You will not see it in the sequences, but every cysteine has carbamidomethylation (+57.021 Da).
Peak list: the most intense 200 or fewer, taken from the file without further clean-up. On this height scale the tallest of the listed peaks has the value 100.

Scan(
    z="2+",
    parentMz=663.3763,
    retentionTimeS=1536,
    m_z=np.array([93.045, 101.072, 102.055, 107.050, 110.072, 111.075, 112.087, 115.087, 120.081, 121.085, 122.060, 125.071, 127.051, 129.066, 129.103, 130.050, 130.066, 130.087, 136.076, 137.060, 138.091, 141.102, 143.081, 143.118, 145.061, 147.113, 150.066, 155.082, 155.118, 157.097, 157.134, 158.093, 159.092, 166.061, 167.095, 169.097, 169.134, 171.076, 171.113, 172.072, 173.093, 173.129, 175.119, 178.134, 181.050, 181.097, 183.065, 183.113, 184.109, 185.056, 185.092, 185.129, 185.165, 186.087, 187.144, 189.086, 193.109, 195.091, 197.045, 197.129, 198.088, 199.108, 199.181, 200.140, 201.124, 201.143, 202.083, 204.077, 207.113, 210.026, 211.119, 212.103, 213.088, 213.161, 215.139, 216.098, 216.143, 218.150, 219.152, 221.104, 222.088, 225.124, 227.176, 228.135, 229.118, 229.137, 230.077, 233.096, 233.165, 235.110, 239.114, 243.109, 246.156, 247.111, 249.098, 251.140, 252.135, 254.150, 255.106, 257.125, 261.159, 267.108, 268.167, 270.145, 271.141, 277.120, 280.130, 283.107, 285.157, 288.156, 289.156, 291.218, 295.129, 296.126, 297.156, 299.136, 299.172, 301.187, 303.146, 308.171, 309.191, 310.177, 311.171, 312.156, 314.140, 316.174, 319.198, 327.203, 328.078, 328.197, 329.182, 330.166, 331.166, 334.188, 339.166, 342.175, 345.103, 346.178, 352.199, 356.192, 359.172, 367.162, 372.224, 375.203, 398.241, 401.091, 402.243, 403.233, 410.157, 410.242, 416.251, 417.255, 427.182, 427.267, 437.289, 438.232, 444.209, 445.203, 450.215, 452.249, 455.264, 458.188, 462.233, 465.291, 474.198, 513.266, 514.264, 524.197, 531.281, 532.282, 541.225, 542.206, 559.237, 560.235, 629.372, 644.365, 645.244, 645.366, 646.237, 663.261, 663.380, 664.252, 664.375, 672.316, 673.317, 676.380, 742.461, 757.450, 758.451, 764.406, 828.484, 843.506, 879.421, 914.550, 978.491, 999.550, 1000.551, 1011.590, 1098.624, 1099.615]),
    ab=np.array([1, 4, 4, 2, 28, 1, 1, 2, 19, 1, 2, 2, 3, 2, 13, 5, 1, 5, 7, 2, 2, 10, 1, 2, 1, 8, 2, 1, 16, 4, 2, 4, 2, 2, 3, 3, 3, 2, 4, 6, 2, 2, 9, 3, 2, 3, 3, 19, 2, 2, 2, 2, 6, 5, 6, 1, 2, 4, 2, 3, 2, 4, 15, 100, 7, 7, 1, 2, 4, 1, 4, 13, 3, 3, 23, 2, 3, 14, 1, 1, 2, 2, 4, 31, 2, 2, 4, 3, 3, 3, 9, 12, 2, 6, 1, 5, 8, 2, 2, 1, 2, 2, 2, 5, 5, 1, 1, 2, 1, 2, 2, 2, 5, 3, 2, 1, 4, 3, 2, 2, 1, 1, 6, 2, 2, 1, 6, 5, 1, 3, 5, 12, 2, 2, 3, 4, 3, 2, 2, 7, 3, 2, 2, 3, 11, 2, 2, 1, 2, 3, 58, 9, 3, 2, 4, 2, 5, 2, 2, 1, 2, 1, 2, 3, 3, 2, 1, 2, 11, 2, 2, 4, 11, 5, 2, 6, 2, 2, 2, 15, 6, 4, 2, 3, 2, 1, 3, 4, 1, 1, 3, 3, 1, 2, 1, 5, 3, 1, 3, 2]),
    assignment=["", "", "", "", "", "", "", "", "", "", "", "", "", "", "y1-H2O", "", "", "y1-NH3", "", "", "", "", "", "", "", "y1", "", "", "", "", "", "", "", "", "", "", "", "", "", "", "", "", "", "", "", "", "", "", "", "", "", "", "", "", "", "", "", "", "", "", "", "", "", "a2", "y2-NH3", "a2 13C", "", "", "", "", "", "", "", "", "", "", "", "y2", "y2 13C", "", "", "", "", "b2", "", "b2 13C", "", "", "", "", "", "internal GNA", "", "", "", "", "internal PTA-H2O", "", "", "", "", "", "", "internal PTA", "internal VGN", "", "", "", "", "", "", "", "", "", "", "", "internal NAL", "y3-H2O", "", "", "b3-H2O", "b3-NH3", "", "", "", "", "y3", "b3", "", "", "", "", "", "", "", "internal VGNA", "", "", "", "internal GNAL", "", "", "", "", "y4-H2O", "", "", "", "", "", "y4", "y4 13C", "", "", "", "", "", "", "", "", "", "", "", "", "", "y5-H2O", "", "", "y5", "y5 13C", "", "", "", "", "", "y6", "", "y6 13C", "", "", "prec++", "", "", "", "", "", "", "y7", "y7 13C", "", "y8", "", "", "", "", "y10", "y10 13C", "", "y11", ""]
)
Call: NIVGNALIDPTAK
Probability correct: 99%
Other possibilities: nothing close
Chemical formula: C58H100N16O19; Theoretical neutral mass: 1324.7351 Da; Error: +2.2 ppm; Share of listed intensity explained: 40%; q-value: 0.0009; Source protein: Mannose-1-phosphate guanyltransferase (PSA1, P41940); Measured neutral mass: 1324.738 Da; Residues the ladder does not order: N1-I2, G4-N5

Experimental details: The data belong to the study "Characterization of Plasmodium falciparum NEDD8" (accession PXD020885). Source organism: Saccharomyces cerevisiae. Protease used: trypsin. Acquired on Q Exactive HF with HCD.